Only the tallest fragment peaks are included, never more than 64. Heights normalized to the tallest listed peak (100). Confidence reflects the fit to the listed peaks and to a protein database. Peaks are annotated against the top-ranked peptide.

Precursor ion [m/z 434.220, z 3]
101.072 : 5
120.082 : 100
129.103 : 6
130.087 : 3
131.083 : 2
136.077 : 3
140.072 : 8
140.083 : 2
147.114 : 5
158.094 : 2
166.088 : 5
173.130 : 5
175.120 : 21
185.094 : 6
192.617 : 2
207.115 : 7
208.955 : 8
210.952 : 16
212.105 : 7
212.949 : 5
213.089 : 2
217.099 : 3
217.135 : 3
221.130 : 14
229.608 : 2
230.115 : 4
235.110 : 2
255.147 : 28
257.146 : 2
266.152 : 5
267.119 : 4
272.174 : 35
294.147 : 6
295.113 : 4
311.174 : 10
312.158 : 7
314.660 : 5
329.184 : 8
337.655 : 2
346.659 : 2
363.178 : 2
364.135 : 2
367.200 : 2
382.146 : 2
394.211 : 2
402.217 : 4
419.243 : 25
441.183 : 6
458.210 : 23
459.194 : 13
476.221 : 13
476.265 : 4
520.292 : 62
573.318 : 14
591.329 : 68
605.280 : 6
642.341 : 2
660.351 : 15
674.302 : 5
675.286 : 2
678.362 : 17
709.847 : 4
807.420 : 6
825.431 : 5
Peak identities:
- y1 +R, 175.120
- y2 +P, 272.174
- y3 +F, 419.243
- y4 +T, 520.292
- y5 +A, 591.329
- y6 +S, 678.362
- y7 +F, 825.431
- b2 +QT, 230.115
- b3 +V, 329.184
- b4 +M(+15.99), 476.221
- y1-NH3, 158.094
- y2-NH3, 255.147
- y3-NH3, 402.217
- y5-H2O, 573.318
- y6-H2O, 660.351
- y7-H2O, 807.420
- b2-H2O, 212.105
- b2-NH3, 213.089
- b3-H2O, 311.174
- b3-NH3, 312.158
- b4-H2O, 458.210
- b4-NH3, 459.194
- b5-H2O, 605.280
- a1, 101.072
- FS-CO internal, 207.115
- FS-H2O internal, 217.099
- FS internal, 235.110
- M(+15.99)F-CO internal, 267.119
- M(+15.99)F internal, 295.113
- M(+15.99)FS-H2O internal, 364.135
- M(+15.99)FS internal, 382.146
- Imm-F, 120.082
Sequences that fit:
1. QTVM(+15.99)FSATFPR - firm, 99%
Modified residues: oxidation on M4; Chemical formula: C58H89N15O17S; Organism: Homo sapiens; Observed mass: 1299.638 Da

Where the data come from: This sample is of Homo sapiens origin. Experimental condition: strain: HEK293; material: cells; fraction: 05. Enzyme used for proteolysis: trypsin. These are HCD spectra.